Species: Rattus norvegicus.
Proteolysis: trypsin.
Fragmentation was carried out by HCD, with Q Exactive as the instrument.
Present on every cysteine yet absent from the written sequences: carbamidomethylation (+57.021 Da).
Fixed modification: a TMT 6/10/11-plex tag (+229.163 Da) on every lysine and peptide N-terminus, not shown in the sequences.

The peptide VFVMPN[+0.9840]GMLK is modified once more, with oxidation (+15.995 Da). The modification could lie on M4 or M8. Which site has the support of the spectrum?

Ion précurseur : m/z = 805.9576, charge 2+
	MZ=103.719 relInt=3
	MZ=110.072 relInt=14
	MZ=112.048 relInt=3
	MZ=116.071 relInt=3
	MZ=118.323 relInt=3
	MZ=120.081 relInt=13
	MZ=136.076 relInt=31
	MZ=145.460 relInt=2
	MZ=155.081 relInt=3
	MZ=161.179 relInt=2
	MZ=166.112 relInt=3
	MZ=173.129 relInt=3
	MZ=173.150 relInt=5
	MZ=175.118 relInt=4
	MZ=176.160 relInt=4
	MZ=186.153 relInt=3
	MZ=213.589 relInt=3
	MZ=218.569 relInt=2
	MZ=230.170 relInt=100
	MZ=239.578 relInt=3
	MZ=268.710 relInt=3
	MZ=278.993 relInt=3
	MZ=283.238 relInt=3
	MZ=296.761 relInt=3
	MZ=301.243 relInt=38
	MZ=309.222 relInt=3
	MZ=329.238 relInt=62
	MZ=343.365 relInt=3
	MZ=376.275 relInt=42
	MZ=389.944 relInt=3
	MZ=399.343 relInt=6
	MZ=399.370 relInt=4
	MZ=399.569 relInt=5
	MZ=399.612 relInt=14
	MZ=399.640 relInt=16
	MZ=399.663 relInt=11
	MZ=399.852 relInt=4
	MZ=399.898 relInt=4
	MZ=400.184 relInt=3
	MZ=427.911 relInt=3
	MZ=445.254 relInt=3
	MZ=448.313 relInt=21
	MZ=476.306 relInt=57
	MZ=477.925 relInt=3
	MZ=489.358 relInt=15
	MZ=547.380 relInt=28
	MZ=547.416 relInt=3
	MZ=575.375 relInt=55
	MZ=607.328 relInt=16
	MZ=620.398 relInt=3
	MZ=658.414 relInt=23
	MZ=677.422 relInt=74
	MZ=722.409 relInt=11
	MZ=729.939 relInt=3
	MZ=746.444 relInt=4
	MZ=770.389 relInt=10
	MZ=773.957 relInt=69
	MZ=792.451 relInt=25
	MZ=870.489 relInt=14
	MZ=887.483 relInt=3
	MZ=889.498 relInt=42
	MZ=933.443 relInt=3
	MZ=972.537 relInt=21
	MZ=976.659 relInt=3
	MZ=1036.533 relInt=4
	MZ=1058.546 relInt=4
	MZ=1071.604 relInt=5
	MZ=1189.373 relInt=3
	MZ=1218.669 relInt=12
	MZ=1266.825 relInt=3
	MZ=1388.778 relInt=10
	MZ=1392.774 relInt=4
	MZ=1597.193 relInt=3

The modification is placed on M4, which gives VFVM[+15.9949]PN[+0.9840]GMLK. Modification at M4 explains y4 at 677.422, y5 at 792.451 and y6 at 889.498; modification at M8 does not.

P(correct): 0.99
Peak identities:
ion	m/z
y1	376.28
y2	489.36
y3	620.40
y4	677.42
y5	792.45
y6	889.50
y6²⁺	445.25
y7	1036.53
b1	329.24
b2	476.31
b3	575.38
b4	722.41
y7-CH4SO	972.54
y8-CH4SO	1071.60
y9-CH4SO	1218.67
b4-CH4SO	658.41
b6-CH4SO	870.49
b8-CH4SO	1058.55
a1	301.24
a2	448.31
a3	547.38
precursor-CH4SO²⁺	773.96
F immonium	120.08
cleaved tag	230.17